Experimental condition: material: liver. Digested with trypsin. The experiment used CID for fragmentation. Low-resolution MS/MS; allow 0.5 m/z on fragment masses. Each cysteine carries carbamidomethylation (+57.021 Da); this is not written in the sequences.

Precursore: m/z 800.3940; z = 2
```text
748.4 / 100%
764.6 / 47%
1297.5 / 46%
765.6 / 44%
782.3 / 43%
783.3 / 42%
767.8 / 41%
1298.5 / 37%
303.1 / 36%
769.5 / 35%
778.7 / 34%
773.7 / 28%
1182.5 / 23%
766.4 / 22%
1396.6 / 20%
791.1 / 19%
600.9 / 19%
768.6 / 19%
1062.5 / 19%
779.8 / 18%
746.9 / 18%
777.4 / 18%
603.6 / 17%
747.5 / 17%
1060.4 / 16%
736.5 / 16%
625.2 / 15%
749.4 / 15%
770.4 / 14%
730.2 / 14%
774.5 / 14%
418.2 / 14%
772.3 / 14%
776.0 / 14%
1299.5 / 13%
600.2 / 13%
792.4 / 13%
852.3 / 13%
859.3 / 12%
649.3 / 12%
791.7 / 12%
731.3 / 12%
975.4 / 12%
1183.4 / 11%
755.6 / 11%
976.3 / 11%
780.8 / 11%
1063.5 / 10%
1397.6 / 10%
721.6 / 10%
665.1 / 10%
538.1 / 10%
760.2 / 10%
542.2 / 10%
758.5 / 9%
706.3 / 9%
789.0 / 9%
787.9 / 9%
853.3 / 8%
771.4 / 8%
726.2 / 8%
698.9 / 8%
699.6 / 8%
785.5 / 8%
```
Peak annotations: nothing assigned
Sequences that fit: none found
Neutral mass: 1598.773 Da